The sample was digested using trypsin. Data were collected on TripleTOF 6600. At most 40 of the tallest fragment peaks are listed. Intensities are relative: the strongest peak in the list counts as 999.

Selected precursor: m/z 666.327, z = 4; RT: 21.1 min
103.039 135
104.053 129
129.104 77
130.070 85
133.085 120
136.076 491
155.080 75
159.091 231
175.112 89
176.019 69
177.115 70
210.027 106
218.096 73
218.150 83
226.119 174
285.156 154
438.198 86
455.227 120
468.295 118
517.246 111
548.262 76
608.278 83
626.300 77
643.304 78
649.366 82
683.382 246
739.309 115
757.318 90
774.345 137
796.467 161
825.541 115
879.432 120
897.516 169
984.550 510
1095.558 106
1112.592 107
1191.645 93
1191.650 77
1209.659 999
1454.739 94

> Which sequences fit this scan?
1. GPSNVSTMYTGLNMPQSTISQHLAK: 99%

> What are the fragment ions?
y2 = 218.150, y4 = 468.295, y6 = 683.382, y7 = 796.467, y8 = 897.516, y9 = 984.550, y11 = 1209.659, y13 = 1454.739, b2 = 155.080, b5 = 455.227, b7 = 643.304, b8 = 774.345, y11-H2O = 1191.650, b5-NH3 = 438.198, b8-NH3 = 757.318, int PQ = 226.119, int GLN = 285.156, imm M = 104.053, imm Y = 136.076